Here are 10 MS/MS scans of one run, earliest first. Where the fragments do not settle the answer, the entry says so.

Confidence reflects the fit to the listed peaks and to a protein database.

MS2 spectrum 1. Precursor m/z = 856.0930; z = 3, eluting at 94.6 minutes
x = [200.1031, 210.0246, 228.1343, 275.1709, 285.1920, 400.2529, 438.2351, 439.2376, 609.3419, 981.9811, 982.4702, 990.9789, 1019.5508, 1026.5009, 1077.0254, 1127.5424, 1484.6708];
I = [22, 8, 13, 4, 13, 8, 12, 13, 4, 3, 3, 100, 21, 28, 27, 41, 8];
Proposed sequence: AGAITTAPN(+0.98)ESSGDLKFDGNKVSGTK (confidence 0.25) / AGAITTAPNESSGDLKFDGN(+0.98)KVSGTK (confidence 0.25)
Same sequence; the site is what is uncertain.
Matched peaks (best match): y19^2+ at 990.9789; y20^2+ at 1026.5009; y21^2+ at 1077.0254; y22^2+ at 1127.5424; b3 at 200.1031; y19-18^2+ at 981.9811; y19-17^2+ at 982.4702

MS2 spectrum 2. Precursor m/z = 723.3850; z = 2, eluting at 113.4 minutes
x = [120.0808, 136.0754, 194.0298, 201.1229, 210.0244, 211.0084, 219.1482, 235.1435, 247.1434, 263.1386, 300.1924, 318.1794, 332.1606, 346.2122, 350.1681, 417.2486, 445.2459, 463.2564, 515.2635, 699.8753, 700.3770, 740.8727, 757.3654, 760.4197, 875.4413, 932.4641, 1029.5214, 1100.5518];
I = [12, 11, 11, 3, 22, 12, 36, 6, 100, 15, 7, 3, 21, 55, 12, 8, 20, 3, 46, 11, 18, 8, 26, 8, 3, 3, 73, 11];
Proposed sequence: VFVAPGN(+0.98)AGTAIEAK (confidence 0.90)
Precursor mass error: -0.5 ppm
Matched peaks: y8 at 760.4197; y9 at 875.4413; y10 at 932.4641; y11 at 1029.5214; y11^2+ at 515.2635; y12 at 1100.5518; b2 at 247.1434; b3 at 346.2122; b4 at 417.2486; y2-17 at 201.1229; a2 at 219.1482; internal FVA at 318.1794; immonium F at 120.0808

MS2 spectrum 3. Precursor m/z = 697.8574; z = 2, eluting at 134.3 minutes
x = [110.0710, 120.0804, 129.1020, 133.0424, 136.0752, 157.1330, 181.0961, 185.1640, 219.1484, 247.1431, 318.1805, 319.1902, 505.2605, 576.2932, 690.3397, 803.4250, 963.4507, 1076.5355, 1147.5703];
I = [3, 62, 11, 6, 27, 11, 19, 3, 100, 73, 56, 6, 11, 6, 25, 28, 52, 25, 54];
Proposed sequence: FVALC(+57.02)LNAGETAK with an M+1 precursor (confidence 0.99)
Matched peaks: y5 at 505.2605; y6 at 576.2932; y7 at 690.3397; y8 at 803.4250; y9 at 963.4507; y10 at 1076.5355; y11 at 1147.5703; b2 at 247.1431; b3 at 318.1805; y1-18 at 129.1020; a2 at 219.1484; immonium F at 120.0804; immonium C(cam) at 133.0424

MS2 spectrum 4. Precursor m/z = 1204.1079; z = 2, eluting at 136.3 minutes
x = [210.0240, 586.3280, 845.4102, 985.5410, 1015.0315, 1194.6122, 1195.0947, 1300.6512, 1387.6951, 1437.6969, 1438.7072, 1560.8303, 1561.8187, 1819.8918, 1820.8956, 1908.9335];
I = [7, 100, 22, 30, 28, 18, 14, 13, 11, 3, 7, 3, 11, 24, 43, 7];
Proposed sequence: LLFIN(+0.98)TEHHGVALDGSDPQSVR with an M+1 precursor (confidence 0.40) / LLFINTEHHGVALDGSDPQSVR with an M+2 precursor (confidence 0.20)
The 1 Da shift has two readings: isotope or deamidation.
Matched peaks (best match): y5 at 586.3280; y8 at 845.4102; y13 at 1300.6512; y14 at 1437.6969; b14 at 1561.8187; b17 at 1820.8956; parent-18^2+ at 1194.6122; parent-17^2+ at 1195.0947; y14 isotope at 1438.7072

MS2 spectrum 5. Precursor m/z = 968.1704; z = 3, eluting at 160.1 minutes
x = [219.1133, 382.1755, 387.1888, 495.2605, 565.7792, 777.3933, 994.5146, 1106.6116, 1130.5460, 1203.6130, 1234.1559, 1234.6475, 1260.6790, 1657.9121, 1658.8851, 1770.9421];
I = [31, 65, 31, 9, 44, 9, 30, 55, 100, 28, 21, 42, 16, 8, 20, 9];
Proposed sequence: AFYLAQSGRPGPVVVDIPKDMTNPAEK with an M+2 precursor (confidence 0.60)
Matched peaks: y10 at 1130.5460; y10^2+ at 565.7792; y23^2+ at 1203.6130; b2 at 219.1133; b3 at 382.1755; b4 at 495.2605; b9 at 994.5146; b17 at 1770.9421

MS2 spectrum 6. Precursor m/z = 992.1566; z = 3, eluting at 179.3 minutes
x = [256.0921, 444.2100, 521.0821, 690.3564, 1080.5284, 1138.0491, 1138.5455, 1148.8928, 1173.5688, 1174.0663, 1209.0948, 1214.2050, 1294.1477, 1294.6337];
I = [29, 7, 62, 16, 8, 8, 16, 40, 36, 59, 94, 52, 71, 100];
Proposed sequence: DTGIGIAADQQQAIFGAFHQVDGTSNRR with an M+1 precursor (confidence 0.90)
Matched peaks: y6 at 690.3564; y19^2+ at 1080.5284; y20^2+ at 1138.0491; y21^2+ at 1173.5688; y22^2+ at 1209.0948; y24^2+ at 1294.1477; b5 at 444.2100; b3-18 at 256.0921; y20^2+ isotope at 1138.5455; y21^2+ isotope at 1174.0663

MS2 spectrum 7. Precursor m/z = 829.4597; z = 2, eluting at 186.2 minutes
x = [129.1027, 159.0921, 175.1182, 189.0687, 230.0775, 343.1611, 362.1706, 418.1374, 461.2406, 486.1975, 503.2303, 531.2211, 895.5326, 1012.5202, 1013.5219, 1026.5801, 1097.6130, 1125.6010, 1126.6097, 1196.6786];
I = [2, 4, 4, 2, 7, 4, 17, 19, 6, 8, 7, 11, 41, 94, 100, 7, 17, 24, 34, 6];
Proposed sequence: VFDVVAMPAQTPLIR with an M+1 precursor (confidence 0.90)
Matched peaks: y1 at 175.1182; y8 at 895.5326; y9 at 1026.5801; y10 at 1097.6130; y11 at 1196.6786; b3 at 362.1706; b4 at 461.2406

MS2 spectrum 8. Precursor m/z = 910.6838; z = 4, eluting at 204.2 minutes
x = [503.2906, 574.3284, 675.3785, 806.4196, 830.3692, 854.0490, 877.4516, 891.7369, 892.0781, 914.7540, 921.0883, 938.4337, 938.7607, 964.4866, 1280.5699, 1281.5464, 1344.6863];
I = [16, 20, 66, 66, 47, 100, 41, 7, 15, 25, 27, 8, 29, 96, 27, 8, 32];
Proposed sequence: NAADASQHASGASEQAHGGREVVEEAISAMTALSQR with an M+3 precursor (confidence 0.60)
Matched peaks: y4 at 503.2906; y5 at 574.3284; y6 at 675.3785; y7 at 806.4196; y8 at 877.4516; y9 at 964.4866; b25^3+ at 830.3692; b26^2+ at 1280.5699; b26^3+ at 854.0490; b27^3+ at 891.7369; b27^3+ isotope at 892.0781

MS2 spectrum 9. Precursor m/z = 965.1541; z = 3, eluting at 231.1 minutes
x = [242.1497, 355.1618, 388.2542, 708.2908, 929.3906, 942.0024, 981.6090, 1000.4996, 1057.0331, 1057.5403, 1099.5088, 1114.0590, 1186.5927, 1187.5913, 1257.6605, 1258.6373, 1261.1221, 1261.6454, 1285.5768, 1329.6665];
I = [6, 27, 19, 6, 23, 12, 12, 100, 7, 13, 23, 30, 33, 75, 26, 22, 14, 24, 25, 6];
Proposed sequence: GAIEFFNLPMSDFARGPEDQPLLQAK with an M+2 precursor (confidence 0.60)
Matched peaks: y18^2+ at 1000.4996; y19^2+ at 1057.0331; y20^2+ at 1114.0590; y21^2+ at 1187.5913; y22^2+ at 1261.1221; b3 at 242.1497; y19^2+ isotope at 1057.5403

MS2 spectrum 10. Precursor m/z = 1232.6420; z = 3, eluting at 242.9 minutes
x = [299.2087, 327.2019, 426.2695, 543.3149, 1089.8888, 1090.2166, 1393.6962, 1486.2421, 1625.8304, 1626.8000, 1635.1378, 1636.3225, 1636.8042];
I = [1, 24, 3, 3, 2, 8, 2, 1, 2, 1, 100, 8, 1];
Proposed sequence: NVLVPGQSIEMN(+0.98)LEEGPFTQLHGVWVFKPLGEK with an M+2 precursor (confidence 0.30) / NVLVPGQSIEMNLEEGPFTQLHGVWVFKPLGEK with an M+3 precursor (confidence 0.15) / NVLVPGQSIEMNLEEGPFTQ(+0.98)LHGVWVFKPLGEK with an M+2 precursor (confidence 0.10)
The 1 Da shift has two readings: isotope or deamidation.
Matched peaks (best match): y5 at 543.3149; y24^2+ at 1393.6962; b3 at 327.2019; b4 at 426.2695; y29-18^2+ at 1625.8304; b15-18 at 1636.8042; a3 at 299.2087

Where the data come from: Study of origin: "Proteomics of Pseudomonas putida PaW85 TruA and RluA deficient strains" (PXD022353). This sample is of Pseudomonas putida KT2440 origin. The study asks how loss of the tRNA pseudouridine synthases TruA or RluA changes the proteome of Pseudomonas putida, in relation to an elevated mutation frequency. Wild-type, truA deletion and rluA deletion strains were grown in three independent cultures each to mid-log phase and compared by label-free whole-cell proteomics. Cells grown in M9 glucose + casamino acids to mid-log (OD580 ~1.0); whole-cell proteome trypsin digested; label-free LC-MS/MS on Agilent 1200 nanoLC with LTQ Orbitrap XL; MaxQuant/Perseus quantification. Sample details: strain: PaW85 (KT2440 isogenic); material: whole cells; genotype: wild type; medium: M9 glucose + casamino acids; time: mid-log phase. Enzyme: trypsin. For these measurements the instrument was LTQ Orbitrap XL.